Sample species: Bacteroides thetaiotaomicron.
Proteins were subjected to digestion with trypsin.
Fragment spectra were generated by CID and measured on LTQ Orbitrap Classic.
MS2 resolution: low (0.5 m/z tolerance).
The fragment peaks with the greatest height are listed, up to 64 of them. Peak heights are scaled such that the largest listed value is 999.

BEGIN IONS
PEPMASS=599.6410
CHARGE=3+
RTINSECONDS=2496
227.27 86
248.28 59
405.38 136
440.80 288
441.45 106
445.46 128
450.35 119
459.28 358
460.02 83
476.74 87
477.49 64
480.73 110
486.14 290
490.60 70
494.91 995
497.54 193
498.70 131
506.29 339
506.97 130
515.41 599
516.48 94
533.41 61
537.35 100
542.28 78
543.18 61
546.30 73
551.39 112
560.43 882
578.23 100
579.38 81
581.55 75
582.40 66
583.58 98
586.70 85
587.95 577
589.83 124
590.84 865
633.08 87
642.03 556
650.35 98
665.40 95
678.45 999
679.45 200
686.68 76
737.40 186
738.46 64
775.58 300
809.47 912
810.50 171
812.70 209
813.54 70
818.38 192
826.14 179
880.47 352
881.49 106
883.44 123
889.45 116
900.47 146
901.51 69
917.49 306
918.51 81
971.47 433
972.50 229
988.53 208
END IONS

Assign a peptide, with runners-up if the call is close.
ATTDKTEAVAMYPGITK 99%

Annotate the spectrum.
y2 = 248.28, y5 = 515.41, y6 = 678.45, y7 = 809.47, y7^2+ = 405.38, y8 = 880.47, y8^2+ = 440.80, y9^2+ = 490.60, y15^3+ = 542.28, b8 = 818.38, b9 = 917.49, b9^2+ = 459.28, b10 = 988.53, b10^2+ = 494.91, b11^2+ = 560.43, b12^2+ = 642.03, b15^2+ = 775.58, b16^2+ = 826.14, y11-H2O^2+ = 581.55, b9-H2O^2+ = 450.35, b11-H2O^2+ = 551.39, y5 isotope = 516.48, y6 isotope = 679.45, y7 isotope = 810.50, y8 isotope = 881.49, b9 isotope = 918.51

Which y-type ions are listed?
y2, y5, y6, y7, y8, y9 and y15.